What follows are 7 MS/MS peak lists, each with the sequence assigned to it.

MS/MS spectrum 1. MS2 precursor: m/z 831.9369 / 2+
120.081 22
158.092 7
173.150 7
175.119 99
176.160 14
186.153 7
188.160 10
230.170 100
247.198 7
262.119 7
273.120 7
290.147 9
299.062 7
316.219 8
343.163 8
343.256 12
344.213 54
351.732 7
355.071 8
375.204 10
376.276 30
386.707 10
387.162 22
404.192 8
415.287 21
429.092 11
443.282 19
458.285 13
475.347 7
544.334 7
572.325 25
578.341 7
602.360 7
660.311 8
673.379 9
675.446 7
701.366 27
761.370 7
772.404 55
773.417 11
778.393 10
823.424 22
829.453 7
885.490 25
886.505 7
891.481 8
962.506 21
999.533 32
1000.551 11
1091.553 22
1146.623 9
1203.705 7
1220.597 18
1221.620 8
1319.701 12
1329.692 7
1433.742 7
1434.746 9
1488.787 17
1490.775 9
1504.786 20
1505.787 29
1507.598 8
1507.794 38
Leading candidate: [TMT6plex]-NVEEAINFINDR (confidence 99%)
Mods: a TMT 6/10/11-plex tag on the N-terminus | Explained intensity: 63% | Protein: Aldehyde dehydrogenase family 3 member A2 (Aldh3a2, P30839) | Residues: 344-355 | Species: Rattus norvegicus | Order not fixed by the main ion series: F8-I9
What each peak is:
ion	m/z
immonium F	120.081
y1-NH3+	158.092
y1+	175.119
intact tag	230.170
internal-NF	262.119
y2-NH3+	273.120
y2+	290.147
a1+	316.219
internal-IND	343.163
b1+	344.213
internal-INF	375.204
y3-NH3+	387.162
y3+	404.192
a2+	415.287
b2+	443.282
a3+	544.334
b3+	572.325
b4+	701.366
y6-NH3+	761.370
b5+	772.404
y6+	778.393
precursor-NH3++	823.424
b6+	885.490
y7+	891.481
y8+	962.506
b7+	999.533
y9+	1091.553
y10+	1220.597

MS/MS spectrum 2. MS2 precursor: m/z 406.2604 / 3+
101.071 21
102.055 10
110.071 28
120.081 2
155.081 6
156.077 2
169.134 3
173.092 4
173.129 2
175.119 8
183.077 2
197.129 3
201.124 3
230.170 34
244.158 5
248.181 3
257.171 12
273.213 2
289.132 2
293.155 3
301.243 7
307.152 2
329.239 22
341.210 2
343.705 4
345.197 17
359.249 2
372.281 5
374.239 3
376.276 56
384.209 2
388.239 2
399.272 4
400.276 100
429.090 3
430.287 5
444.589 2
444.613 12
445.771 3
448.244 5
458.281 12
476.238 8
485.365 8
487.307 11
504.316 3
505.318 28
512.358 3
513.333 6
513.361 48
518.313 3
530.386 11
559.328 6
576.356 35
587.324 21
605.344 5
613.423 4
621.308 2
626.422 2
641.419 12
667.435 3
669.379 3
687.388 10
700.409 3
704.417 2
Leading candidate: [TMT6plex]-VALQAEK[TMT6plex] (confidence 99%)
Mods: a TMT 6/10/11-plex tag on the N-terminus and a TMT 6/10/11-plex tag on K7 | Explained intensity: 65% | Order not fixed by the main ion series: none
What each peak is:
ion	m/z
immonium Q	101.071
immonium E	102.055
intact tag	230.170
y2-H2O++	244.158
a1+	301.243
b1+	329.239
y4-H2O++	343.705
y1-NH3+	359.249
a2+	372.281
y1+	376.276
b2+	400.276
a3+	485.365
y2-H2O+	487.307
y2+	505.318
b3+	513.361
y3-NH3+	559.328
y3+	576.356
a4+	613.423
b4+	641.419
y4-NH3+	687.388
y4+	704.417

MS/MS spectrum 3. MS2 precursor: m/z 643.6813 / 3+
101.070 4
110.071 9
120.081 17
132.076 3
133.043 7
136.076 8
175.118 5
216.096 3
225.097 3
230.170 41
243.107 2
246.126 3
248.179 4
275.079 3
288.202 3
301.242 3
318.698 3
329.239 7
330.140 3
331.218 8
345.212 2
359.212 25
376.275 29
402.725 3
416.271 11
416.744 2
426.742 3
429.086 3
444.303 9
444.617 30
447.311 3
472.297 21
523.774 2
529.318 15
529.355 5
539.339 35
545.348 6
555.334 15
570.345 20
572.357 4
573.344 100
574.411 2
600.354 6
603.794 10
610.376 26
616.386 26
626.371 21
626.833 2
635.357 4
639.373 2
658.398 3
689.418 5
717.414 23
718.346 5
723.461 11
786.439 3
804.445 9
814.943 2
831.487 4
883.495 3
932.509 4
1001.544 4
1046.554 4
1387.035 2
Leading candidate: [TMT6plex]-VSPGFSQNC[Carbamidomethyl]LAYK[TMT6plex] (confidence 99%)
Mods: a TMT 6/10/11-plex tag on the N-terminus, carbamidomethylation on C9 and a TMT 6/10/11-plex tag on K13 | Explained intensity: 41% | Protein: Autotaxin (Enpp2, Q64610) | Residues: 683-695 | Species: Rattus norvegicus | Order not fixed by the main ion series: P3-G4
What each peak is:
ion	m/z
immonium Q	101.070
immonium F	120.081
immonium C(cam)	133.043
immonium Y	136.076
intact tag	230.170
a1+	301.242
b1+	329.239
internal-SQN	330.140
y1+	376.275
b2+	416.271
y2+	539.339
b4+	570.345
y3+	610.376
a5+	689.418
b5+	717.414
y4+	723.461
b6-H2O+	786.439
b6+	804.445
y5+	883.495
b7+	932.509
b8+	1046.554

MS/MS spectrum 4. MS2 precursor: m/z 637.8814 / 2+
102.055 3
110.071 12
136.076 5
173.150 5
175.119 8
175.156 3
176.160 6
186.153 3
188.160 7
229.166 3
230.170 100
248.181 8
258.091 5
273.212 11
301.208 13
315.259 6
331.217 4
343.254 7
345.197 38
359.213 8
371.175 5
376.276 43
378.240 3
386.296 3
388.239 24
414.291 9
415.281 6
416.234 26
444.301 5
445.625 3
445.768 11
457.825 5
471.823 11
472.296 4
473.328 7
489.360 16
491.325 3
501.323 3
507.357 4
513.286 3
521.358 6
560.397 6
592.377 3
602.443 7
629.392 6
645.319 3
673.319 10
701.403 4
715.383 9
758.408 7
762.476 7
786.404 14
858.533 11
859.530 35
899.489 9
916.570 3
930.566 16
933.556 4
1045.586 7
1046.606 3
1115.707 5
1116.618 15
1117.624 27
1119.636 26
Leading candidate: [TMT6plex]-DAPC[Carbamidomethyl]LLK[TMT6plex] (confidence 99%)
Mods: a TMT 6/10/11-plex tag on the N-terminus, carbamidomethylation on C4 and a TMT 6/10/11-plex tag on K7 | Explained intensity: 52% | Protein: Protein OS-9 (Os9, Q5RKH6) | Residues: 107-113 | Species: Rattus norvegicus | Order not fixed by the main ion series: none
What each peak is:
ion	m/z
intact tag	230.170
b1+	345.197
internal-PC[Carbamidomethyl]L	371.175
y1+	376.276
a2+	388.239
b2+	416.234
y2+	489.360
b3+	513.286
y3+	602.443
a4+	645.319
b4+	673.319
a5+	758.408
y4+	762.476
b5+	786.404
y5+	859.530
b6+	899.489
y6+	930.566

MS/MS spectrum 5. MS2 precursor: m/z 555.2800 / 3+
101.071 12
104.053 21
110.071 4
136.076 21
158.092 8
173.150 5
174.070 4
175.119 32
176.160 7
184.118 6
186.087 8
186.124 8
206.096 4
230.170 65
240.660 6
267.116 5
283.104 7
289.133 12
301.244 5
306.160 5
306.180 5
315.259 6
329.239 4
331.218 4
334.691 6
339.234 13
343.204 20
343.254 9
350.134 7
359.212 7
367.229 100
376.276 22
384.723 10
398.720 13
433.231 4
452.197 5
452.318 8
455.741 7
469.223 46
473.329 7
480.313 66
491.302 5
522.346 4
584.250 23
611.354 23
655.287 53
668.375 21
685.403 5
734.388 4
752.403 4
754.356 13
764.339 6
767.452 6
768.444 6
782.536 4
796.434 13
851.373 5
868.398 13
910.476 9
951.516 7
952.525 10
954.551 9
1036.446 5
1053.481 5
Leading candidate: [TMT6plex]-HIMGQNVADYMR (confidence 99%)
Mods: a TMT 6/10/11-plex tag on the N-terminus | Explained intensity: 77% | Order not fixed by the main ion series: none
What each peak is:
ion	m/z
immonium Q	101.071
immonium M	104.053
immonium H	110.071
immonium Y	136.076
y1-NH3+	158.092
y1+	175.119
b1++	184.118
internal-GQ	186.087
intact tag	230.170
b2++	240.660
y2-NH3+	289.133
y2+	306.160
b3++	306.180
b4++	334.691
a1+	339.234
internal-ADY	350.134
b1+	367.229
b5++	398.720
y3-NH3+	452.197
a2+	452.318
b6++	455.741
y3+	469.223
b2+	480.313
y4+	584.250
b3+	611.354
y5+	655.287
b4+	668.375
y6+	754.356
a5+	768.444
b5+	796.434
y7-NH3+	851.373
y7+	868.398
b6+	910.476
y9-NH3+	1036.446
y9+	1053.481

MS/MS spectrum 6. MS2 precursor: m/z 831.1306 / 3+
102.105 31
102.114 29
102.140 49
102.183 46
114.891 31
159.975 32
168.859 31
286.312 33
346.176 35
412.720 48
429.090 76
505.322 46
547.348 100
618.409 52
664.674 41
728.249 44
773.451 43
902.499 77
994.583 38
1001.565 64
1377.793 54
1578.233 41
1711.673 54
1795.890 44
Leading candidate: [TMT6plex]-FVAPEEVLPFTEGDILEK[TMT6plex] (confidence 90%)
Mods: a TMT 6/10/11-plex tag on the N-terminus and a TMT 6/10/11-plex tag on K18 | Explained intensity: 34% | Protein: Translation initiation factor eIF2B subunit beta (Eif2b2, Q62818) | Residues: 288-305 | Species: Rattus norvegicus | Order not fixed by the main ion series: F1-A3, P4-E5, L8-I15, E17-K18
What each peak is:
ion	m/z
y2+	505.322
b3+	547.348
y3+	618.409
b5+	773.451
b6+	902.499
b7+	1001.565

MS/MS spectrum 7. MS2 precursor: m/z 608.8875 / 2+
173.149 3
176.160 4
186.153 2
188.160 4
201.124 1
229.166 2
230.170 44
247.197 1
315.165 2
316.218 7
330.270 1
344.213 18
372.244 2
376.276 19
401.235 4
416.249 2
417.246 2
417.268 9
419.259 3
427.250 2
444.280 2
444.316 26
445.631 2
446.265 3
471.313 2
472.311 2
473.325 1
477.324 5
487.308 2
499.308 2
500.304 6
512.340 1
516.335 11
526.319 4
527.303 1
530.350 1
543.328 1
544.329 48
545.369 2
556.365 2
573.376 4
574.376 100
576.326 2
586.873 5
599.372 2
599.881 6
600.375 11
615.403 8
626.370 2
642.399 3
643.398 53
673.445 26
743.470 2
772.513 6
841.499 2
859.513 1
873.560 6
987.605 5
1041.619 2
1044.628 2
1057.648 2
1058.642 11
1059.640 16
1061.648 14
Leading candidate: [TMT6plex]-NTVVPTK[TMT6plex] (confidence 99%)
Mods: a TMT 6/10/11-plex tag on the N-terminus and a TMT 6/10/11-plex tag on K7 | Explained intensity: 72% | Protein: Endoplasmic reticulum chaperone BiP (Hspa5, P06761) | Residues: 440-446 | Species: Rattus norvegicus | Order not fixed by the main ion series: none
What each peak is:
ion	m/z
internal-TV	201.124
intact tag	230.170
a1+	316.218
b1+	344.213
y1+	376.276
a2+	417.268
b2-H2O+	427.250
y2+	477.324
a3+	516.335
b3-H2O+	526.319
b3-NH3+	527.303
b3+	544.329
y3-H2O+	556.365
y3+	574.376
precursor-H2O++	599.881
precursor-NH3++	600.375
a4+	615.403
b4-NH3+	626.370
b4+	643.398
y4+	673.445
y5+	772.513
b6+	841.499
y6+	873.560

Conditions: Sample origin: Rattus norvegicus. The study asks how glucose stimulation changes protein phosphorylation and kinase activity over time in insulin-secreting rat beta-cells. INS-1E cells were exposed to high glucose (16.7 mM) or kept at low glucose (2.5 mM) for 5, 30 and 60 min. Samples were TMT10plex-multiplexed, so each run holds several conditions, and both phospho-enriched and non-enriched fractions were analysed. Enzyme used for proteolysis: trypsin. Instrument: LTQ Orbitrap Elite.